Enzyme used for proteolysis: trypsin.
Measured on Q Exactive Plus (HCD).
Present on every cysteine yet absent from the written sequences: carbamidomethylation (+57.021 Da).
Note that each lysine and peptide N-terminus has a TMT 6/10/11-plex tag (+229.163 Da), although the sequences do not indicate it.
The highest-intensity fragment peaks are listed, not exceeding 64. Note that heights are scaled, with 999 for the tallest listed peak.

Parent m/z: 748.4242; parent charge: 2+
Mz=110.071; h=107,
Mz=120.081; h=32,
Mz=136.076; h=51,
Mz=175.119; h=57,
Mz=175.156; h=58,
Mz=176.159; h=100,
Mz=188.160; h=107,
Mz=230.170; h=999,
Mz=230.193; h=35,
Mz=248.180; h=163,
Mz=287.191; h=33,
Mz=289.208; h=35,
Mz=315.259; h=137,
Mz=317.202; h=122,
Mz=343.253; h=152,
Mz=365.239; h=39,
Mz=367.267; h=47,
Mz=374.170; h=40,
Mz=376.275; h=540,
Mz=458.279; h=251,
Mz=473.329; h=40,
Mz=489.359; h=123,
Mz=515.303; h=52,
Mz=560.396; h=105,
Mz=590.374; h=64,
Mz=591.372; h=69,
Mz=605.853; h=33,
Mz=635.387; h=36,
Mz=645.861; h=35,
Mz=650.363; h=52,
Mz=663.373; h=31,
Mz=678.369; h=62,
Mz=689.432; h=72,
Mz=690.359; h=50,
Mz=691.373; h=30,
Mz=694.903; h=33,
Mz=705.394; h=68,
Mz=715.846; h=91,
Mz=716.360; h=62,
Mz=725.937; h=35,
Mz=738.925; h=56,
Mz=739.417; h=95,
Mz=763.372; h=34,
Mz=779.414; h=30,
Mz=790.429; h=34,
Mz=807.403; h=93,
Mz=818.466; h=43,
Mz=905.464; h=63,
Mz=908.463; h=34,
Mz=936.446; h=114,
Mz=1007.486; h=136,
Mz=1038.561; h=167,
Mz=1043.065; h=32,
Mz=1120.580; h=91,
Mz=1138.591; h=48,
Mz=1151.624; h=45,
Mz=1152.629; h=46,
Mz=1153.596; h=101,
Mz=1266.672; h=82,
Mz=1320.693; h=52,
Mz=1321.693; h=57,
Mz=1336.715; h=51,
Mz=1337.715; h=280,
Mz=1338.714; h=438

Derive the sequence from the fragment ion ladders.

Converting the precursor at m/z 748.4242 (2+) to neutral mass gives 1494.834 Da.

The y ladder begins at 19.018 (water plus a proton) and is read from the C-terminus:
y1 376.275: +357.257 = K(+229.16)
y2 489.359: +113.084 = L/I
y3 560.396: +71.037 = A
y4 689.432: +129.036 = E
y(n) 1038.561: +349.129 = tentatively W + Y, order unknown
y(n) 1153.596: +115.035 = tentatively D
Final y -> MH+: 342.25 = L/I with the terminal +229.16

The b series is read from the N-terminus and starts from a proton (1.007):
b1 343.253: +342.246 = L/I with the terminal +229.16
b2 458.279: +115.026 = tentatively D
b3 515.303: +57.024 = G
b4 678.369: +163.066 = Y
b5 807.403: +129.034 = E
b6 936.446: +129.043 = E
b7 1007.486: +71.040 = A
b8 1120.580: +113.094 = L/I
Between the last b ion and the whole peptide (MH+ - H2O): 357.25 = K(+229.16)

These singly charged ions give only part of the sequence: L<gap 115.026>GYEEALK. L is written for L/I.

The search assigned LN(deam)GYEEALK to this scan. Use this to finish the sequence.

Gap 115.026 -> N(deam) (115.027)
Whole peptide: calculated 1494.834 Da, measured 1494.834.

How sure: 99%
Peak annotations:
230.170 → intact tag
376.275 → y(1)
458.279 → b(2)
1038.561 → y(7)
343.253 → b(1)
315.259 → a(1)
1007.486 → b(7)
489.359 → y(2)
936.446 → b(6)
560.396 → y(3)
1153.596 → y(8)
739.417 → precursor-H2O^2+
807.403 → b(5)
1120.580 → b(8)
689.432 → y(4)
678.369 → b(4)
515.303 → b(3)
136.076 → Y immonium
779.414 → a(5)